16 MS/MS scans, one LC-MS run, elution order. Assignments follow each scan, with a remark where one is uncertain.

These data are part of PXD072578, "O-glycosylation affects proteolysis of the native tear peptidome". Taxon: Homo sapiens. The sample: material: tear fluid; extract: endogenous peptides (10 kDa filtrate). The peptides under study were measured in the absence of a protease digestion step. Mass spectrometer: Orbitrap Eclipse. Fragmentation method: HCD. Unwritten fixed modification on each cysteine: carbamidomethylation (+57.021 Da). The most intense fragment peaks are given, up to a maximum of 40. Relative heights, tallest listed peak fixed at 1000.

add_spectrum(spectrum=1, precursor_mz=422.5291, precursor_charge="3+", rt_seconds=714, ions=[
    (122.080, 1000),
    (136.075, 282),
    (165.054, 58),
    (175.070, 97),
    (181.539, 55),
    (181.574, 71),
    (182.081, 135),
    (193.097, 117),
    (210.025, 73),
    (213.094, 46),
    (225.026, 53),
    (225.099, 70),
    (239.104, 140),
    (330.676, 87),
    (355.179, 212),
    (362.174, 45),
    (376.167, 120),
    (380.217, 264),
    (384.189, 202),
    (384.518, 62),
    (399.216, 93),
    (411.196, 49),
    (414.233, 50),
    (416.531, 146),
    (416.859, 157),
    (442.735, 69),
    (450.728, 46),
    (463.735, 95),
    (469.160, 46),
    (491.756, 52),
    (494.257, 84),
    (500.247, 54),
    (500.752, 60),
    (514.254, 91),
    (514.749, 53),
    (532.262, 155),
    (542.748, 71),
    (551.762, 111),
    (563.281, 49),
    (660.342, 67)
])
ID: DSHEKRHHGY
Conf.: high, 99%
PTMs: none
Calculated mass: 1264.5697 Da
Mass error: -3.4 ppm
Bond coverage: 7 of 9
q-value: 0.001
Explained peaks:
136.075	Y immonium
175.070	a2
182.081	y1
239.104	y2
355.179	y8+++
376.167	y3
384.189	y9+++
399.216	y6++
416.531	p-H2O+++
416.859	p-NH3+++
463.735	y7++
469.160	b4
514.254	b8++
532.262	y8++
542.748	b9++

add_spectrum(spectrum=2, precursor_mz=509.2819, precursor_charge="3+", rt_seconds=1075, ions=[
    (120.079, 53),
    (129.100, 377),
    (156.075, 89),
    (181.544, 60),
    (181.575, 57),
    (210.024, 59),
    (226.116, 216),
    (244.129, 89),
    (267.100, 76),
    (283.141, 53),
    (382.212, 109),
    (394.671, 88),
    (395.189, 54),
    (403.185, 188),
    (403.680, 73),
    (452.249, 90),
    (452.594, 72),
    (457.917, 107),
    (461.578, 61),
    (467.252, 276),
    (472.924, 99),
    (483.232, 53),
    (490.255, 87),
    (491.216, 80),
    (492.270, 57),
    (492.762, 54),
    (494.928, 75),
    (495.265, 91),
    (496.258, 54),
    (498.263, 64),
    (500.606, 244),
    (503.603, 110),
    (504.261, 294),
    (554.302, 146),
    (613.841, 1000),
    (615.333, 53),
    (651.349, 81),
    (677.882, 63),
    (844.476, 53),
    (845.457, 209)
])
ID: GNKPQRPPPPGRPQ
Conf.: fairly high, 90%
PTMs: none
Calculated mass: 1524.8273 Da
Mass error: -2.3 ppm
Bond coverage: 6 of 13
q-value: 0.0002
Explained peaks:
226.116	y2-H2O
244.129	y2
283.141	b3-NH3
492.762	y9-NH3++
503.603	p-NH3+++
554.302	y5
613.841	y11++
651.349	y6
677.882	y12++
845.457	y8

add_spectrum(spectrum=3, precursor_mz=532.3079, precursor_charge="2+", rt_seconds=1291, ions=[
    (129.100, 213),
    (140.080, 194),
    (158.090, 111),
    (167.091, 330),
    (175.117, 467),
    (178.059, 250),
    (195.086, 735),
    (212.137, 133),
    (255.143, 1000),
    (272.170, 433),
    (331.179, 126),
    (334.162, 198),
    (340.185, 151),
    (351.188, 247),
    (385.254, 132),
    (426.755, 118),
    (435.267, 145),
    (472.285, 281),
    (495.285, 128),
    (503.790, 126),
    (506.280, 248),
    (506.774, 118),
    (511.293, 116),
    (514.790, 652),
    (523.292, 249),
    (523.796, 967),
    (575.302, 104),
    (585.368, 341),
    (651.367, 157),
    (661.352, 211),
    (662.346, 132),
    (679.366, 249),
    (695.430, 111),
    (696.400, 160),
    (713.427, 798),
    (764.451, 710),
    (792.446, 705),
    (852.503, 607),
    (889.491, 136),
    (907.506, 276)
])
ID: GHRQLSLPR
Conf.: high, 99%
PTMs: none
Calculated mass: 1062.6047 Da
Mass error: -3.2 ppm
Bond coverage: 8 of 8
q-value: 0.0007
Explained peaks:
158.090	y1-NH3
167.091	a2
175.117	y1
195.086	b2
255.143	y2-NH3
272.170	y2
331.179	b6-H2O++
334.162	b3-NH3
340.185	b6++
351.188	b3
385.254	y3
426.755	y7-NH3++
435.267	y7++
472.285	y4
495.285	y8-NH3++
503.790	y8++
523.796	p-NH3++
575.302	b5-NH3
585.368	y5
651.367	a6
661.352	b6-H2O
662.346	b6-NH3
679.366	b6
695.430	y6-H2O
696.400	y6-NH3
713.427	y6
764.451	a7
792.446	b7
852.503	y7-NH3
889.491	b8

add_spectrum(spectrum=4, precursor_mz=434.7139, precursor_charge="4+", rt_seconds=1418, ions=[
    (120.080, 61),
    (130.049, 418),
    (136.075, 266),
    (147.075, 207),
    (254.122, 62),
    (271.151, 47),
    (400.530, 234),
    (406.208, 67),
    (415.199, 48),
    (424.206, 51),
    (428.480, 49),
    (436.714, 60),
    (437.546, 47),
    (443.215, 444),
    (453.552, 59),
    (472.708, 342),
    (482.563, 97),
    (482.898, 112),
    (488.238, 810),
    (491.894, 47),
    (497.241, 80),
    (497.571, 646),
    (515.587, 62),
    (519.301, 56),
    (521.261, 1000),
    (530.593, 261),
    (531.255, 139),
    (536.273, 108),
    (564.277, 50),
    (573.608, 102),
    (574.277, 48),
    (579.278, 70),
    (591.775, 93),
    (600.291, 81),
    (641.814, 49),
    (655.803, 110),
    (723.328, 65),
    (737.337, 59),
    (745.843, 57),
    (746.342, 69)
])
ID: NRCQNRDVRQYVQ
Conf.: high, 99%
PTMs: only the fixed ones
Calculated mass: 1734.8332 Da
Mass error: -3.9 ppm
Bond coverage: 7 of 12
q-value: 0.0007
Explained peaks:
130.049	y1-NH3
136.075	Y immonium
147.075	y1
254.122	b2-NH3
271.151	b2
400.530	b9+++
415.199	b6++
443.215	b10+++
472.708	b7++
497.571	b11+++
530.593	b12+++
579.278	p+++
591.775	b9-NH3++
600.291	b9++
655.803	b10-NH3++
737.337	b11-NH3++
745.843	b11++
746.342	b11++ isotope

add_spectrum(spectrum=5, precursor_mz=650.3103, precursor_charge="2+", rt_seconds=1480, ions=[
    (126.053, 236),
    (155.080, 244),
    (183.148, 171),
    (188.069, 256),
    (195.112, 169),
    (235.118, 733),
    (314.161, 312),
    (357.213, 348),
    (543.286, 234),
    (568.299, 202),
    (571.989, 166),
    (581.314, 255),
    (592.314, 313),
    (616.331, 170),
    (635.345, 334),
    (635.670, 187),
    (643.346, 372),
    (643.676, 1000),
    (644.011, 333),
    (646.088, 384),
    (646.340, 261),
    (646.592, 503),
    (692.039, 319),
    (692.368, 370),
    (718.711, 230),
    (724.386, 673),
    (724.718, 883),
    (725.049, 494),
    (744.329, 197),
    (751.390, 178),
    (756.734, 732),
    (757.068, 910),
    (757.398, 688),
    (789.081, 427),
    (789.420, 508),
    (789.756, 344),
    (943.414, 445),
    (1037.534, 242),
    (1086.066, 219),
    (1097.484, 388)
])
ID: AQKENAGEDPGLA
Conf.: low, 60%
Explained peaks:
357.213	y4
943.414	b9
1097.484	b11

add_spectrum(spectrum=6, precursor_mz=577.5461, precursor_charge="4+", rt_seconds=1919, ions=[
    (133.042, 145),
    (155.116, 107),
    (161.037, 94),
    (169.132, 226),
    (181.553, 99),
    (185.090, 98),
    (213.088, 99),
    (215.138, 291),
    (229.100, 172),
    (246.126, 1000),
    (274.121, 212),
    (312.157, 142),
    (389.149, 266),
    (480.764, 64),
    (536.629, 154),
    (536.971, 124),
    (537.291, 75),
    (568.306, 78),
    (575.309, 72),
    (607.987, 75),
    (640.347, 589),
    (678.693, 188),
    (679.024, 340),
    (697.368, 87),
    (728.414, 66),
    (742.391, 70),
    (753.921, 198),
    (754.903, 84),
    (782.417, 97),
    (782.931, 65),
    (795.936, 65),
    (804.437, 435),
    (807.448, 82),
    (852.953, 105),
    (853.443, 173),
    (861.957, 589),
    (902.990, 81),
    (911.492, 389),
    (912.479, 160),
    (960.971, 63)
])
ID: CLDPVDTPNPTRRKPGKCPV
Conf.: fairly high, 90%
PTMs: only the fixed ones
Calculated mass: 2306.1624 Da
Mass error: -3.1 ppm
Bond coverage: 7 of 19
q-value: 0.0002
Explained peaks:
133.042	a1
185.090	int DP-CO
213.088	int DP
215.138	y2
246.126	a2
274.121	b2
312.157	int DPV
389.149	b3
536.629	y14+++
607.987	y16+++
640.347	y17+++
678.693	y18+++
679.024	y18+++ isotope
753.921	y13++
795.936	y14-NH3++
804.437	y14++
852.953	y15-H2O++
853.443	y15-NH3++
861.957	y15++
902.990	y16-NH3++
911.492	y16++

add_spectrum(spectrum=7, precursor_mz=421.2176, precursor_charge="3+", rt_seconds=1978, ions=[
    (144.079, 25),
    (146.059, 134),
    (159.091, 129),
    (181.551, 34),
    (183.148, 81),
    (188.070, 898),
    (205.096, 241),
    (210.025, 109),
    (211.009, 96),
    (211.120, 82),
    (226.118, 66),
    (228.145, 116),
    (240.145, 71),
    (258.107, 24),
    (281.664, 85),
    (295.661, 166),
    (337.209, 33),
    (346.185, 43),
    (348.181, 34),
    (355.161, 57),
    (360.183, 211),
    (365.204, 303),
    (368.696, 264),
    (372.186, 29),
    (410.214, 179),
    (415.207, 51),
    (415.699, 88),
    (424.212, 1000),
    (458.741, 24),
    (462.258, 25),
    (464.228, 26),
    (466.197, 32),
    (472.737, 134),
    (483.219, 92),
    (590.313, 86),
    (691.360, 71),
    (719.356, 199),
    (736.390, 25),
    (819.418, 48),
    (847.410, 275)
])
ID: ARHPQEQPLW
Conf.: high, 99%
PTMs: none
Calculated mass: 1260.6364 Da
Mass error: -4.3 ppm
Bond coverage: 8 of 9
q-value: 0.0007
Explained peaks:
159.091	W immonium
205.096	y1
211.120	b2-NH3
226.118	int PQ
228.145	b2
258.107	int QE
295.661	b5++
337.209	a3
348.181	b3-NH3
355.161	int PQE
360.183	b6++
365.204	b3
415.207	b7-H2O++
415.699	b7-NH3++
424.212	b7++
462.258	b4
464.228	b8-NH3++
472.737	b8++
483.219	int PQEQ
590.313	b5
691.360	a6
719.356	b6
819.418	a7
847.410	b7

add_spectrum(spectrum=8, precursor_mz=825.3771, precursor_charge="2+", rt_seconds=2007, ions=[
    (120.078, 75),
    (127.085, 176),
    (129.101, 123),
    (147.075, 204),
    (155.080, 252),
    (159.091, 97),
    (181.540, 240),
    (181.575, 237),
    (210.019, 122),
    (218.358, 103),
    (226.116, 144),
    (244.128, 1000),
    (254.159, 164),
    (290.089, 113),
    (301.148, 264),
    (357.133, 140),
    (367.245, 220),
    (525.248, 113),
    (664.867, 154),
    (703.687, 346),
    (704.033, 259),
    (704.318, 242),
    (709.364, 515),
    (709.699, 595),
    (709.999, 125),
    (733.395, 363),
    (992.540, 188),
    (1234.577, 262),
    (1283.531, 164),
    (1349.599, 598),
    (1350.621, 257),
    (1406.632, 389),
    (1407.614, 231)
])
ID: LPRPPGDSGNQDDGPQ
Conf.: fairly high, 90%
PTMs: none
Calculated mass: 1648.7441 Da
Mass error: -2.7 ppm
Bond coverage: 6 of 15
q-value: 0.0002
Explained peaks:
127.085	int PG-CO
147.075	y1
155.080	int PG
226.116	y2-H2O
244.128	y2
254.159	int PR
301.148	y3
367.245	b3
733.395	b7
1234.577	b12
1283.531	y13
1349.599	b13
1406.632	b14

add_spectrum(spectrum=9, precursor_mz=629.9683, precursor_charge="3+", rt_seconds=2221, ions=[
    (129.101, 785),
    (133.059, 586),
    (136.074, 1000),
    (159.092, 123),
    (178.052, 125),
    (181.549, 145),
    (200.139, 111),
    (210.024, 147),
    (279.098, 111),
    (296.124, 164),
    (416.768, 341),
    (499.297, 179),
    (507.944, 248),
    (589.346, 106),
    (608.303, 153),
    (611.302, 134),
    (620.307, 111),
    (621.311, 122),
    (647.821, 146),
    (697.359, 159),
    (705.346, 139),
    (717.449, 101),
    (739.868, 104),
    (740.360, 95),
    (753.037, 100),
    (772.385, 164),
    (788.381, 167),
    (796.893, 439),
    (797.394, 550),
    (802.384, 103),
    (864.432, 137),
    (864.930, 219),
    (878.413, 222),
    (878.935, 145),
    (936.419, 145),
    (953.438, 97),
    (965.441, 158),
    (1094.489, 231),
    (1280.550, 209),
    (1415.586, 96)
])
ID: LAKWESGYNTRATNYN
Conf.: fairly high, 90%
PTMs: none
Calculated mass: 1886.8911 Da
Mass error: -4.3 ppm
Bond coverage: 6 of 15
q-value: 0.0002
Explained peaks:
133.059	y1
136.074	Y immonium
159.092	W immonium
200.139	int AK
279.098	y2-NH3
296.124	y2
499.297	b4
611.302	b5-NH3
697.359	b6-H2O
739.868	b13++
772.385	b7
788.381	b14-NH3++
796.893	b14++
797.394	b14++ isotope
878.413	b15++
936.419	y8-NH3
953.438	y8

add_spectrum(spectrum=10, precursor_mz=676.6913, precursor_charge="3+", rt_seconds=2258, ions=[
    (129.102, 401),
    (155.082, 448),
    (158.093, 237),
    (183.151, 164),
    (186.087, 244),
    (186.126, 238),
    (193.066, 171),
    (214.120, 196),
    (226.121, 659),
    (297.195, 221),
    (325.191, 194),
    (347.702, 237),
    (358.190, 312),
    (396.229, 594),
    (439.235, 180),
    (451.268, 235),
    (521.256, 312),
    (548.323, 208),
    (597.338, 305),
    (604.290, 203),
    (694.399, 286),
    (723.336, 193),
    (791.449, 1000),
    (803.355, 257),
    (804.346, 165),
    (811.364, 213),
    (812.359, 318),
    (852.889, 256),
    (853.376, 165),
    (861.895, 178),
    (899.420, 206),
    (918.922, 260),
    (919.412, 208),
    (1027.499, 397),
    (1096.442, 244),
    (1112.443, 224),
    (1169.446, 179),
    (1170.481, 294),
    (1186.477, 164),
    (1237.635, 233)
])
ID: GPPPPGGNPQQPLPPPAGKPQ
Conf.: fairly high, 90%
PTMs: none
Calculated mass: 2027.0589 Da
Mass error: -3.3 ppm
Bond coverage: 6 of 20
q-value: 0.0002
Explained peaks:
155.082	b2
226.121	y2-H2O
347.702	y7++
396.229	y8++
451.268	int PPAGK
548.323	int PPPAGK
597.338	y6
694.399	y7
791.449	y8
899.420	b10
1027.499	b11
1237.635	b13

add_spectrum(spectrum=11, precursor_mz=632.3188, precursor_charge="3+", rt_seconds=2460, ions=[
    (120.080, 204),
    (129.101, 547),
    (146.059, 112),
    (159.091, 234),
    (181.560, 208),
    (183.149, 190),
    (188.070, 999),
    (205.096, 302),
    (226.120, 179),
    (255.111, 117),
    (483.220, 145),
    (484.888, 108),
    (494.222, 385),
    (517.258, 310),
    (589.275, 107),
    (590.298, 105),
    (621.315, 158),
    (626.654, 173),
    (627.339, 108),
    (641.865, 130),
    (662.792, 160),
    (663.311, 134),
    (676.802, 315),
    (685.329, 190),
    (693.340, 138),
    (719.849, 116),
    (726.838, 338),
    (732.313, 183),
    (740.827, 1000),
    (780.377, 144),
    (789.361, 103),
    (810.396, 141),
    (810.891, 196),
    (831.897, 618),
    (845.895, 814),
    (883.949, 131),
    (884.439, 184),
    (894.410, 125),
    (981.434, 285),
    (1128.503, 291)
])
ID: KFLSYKFSNSGSRITC
Conf.: fairly high, 90%
PTMs: only the fixed ones
Calculated mass: 1893.9407 Da
Mass error: -3.2 ppm
Bond coverage: 6 of 15
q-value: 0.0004
Explained peaks:
120.080	F immonium
621.315	b11-H2O++
626.654	p-NH3+++
693.340	y6
780.377	y7
810.396	y14++
810.891	y14++ isotope
894.410	y8
981.434	y9
1128.503	y10

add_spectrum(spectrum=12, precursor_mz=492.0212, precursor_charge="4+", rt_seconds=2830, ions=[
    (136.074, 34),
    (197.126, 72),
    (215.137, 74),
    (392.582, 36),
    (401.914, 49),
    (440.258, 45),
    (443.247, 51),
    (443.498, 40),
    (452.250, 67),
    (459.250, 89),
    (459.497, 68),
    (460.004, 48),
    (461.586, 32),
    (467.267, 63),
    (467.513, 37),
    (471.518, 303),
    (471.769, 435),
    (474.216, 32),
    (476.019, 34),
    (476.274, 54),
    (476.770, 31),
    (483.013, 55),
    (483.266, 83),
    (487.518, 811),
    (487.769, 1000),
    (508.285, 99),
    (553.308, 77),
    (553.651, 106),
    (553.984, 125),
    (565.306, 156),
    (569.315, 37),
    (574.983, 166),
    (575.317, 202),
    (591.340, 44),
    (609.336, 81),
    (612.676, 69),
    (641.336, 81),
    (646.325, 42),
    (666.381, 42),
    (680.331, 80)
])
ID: ELARTLKRLGM[Oxidation]DGYRGI
Conf.: fairly high, 90%
PTMs: oxidation on M11
Calculated mass: 1964.0626 Da
Mass error: -3.5 ppm
Bond coverage: 6 of 16
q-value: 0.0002
Explained peaks:
136.074	Y immonium
215.137	a2
476.019	p-CH4SO++++
476.274	p-CH4SO++++ isotope
487.518	p-H2O++++
487.769	p-H2O++++ isotope
508.285	y4
553.308	b5-H2O
565.306	y5
574.983	y15+++
575.317	y15+++ isotope
609.336	y11-CH4SO++
612.676	y16+++
641.336	y11++
680.331	y6

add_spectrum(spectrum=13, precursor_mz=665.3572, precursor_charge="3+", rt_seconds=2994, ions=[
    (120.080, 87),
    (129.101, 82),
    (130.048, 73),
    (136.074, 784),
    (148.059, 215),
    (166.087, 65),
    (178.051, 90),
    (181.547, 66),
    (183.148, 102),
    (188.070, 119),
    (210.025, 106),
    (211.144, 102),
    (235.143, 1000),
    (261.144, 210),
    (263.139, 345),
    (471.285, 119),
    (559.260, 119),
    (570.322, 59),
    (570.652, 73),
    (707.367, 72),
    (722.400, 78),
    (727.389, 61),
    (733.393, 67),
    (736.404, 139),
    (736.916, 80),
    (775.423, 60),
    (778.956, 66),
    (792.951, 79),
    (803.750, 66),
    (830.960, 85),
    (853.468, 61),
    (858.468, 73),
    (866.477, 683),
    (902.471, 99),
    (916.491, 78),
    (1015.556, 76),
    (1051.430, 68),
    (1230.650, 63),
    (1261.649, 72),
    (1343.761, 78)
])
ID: YVAGITNLKKCSTSPLLE
Conf.: fairly high, 90%
PTMs: only the fixed ones
Calculated mass: 1993.0554 Da
Mass error: -2.8 ppm
Bond coverage: 5 of 17
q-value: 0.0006
Explained peaks:
130.048	y1-H2O
136.074	Y immonium
148.059	y1
211.144	int PL
235.143	a2
261.144	y2
263.139	b2
471.285	y4
830.960	y15++
858.468	b16-H2O++
866.477	y16++
1230.650	b11-H2O

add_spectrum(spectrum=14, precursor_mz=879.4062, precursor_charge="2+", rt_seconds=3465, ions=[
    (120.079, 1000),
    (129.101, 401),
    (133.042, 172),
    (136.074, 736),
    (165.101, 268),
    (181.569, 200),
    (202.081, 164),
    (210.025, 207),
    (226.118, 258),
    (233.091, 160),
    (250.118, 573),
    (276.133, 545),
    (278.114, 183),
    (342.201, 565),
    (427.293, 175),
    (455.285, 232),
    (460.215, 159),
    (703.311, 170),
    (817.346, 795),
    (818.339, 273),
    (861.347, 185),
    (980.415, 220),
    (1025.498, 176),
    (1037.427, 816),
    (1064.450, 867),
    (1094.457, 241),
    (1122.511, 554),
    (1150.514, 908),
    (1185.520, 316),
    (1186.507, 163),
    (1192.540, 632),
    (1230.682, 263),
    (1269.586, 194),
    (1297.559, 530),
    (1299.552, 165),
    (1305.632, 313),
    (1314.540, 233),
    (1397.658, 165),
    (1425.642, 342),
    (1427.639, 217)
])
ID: NAGDRSTDYGIFQINS
Conf.: fairly high, 90%
PTMs: none
Calculated mass: 1756.8016 Da
Mass error: -2.2 ppm
Bond coverage: 5 of 15
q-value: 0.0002
Explained peaks:
120.079	F immonium
136.074	Y immonium
202.081	y2-H2O
460.215	int DRST
817.346	b8
980.415	b9
1037.427	b10
1150.514	b11
1425.642	b13

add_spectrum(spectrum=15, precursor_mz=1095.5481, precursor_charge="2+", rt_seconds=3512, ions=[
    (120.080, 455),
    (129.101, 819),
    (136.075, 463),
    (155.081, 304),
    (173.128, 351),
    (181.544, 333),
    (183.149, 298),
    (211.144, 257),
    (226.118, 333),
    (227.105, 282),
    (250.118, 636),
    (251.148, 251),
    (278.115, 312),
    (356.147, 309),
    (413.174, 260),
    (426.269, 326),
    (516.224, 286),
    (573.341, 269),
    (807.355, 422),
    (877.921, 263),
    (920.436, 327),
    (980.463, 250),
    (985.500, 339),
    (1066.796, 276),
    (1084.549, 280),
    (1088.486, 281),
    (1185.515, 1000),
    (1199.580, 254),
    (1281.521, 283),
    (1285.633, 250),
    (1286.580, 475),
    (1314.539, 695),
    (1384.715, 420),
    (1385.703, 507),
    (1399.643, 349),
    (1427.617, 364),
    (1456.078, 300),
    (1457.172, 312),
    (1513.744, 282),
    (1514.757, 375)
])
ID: KSPIFGPEEVNSVEGNSVSIT
Conf.: fairly high, 90%
PTMs: none
Calculated mass: 2189.0852 Da
Mass error: -1.6 ppm
Bond coverage: 7 of 20
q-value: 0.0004
Explained peaks:
120.080	F immonium
426.269	b4
573.341	b5
877.921	b17-NH3++
985.500	b9
1084.549	b10
1285.633	b12
1384.715	b13
1513.744	b14
1514.757	b14 isotope

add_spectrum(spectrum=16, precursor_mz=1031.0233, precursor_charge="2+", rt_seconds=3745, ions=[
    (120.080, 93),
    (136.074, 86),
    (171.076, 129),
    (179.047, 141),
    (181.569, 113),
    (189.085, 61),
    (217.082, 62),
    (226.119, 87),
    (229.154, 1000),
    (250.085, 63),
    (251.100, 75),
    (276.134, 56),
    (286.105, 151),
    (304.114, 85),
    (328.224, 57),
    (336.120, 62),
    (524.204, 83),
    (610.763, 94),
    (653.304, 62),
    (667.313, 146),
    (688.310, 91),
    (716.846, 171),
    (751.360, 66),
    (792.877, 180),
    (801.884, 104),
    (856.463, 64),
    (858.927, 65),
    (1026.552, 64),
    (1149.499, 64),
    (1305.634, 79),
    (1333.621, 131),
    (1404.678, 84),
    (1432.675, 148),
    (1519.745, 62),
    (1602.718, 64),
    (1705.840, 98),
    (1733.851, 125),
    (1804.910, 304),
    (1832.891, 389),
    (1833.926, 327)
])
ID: SGSSEEQGGSSRALVSTLVPL
Conf.: fairly high, 90%
PTMs: none
Calculated mass: 2060.0386 Da
Mass error: -3.2 ppm
Bond coverage: 6 of 20
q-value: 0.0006
Explained peaks:
217.082	int SE
229.154	y2
286.105	int SSE-H2O
304.114	int SSE
328.224	y3
610.763	b13++
667.313	b14++
716.846	b15++
751.360	b16-H2O++
801.884	b17-H2O++
858.927	b18-NH3++
1149.499	b12
1333.621	b14
1404.678	a15
1432.675	b15
1602.718	b17-H2O
1705.840	a18
1733.851	b18
1804.910	a19
1832.891	b19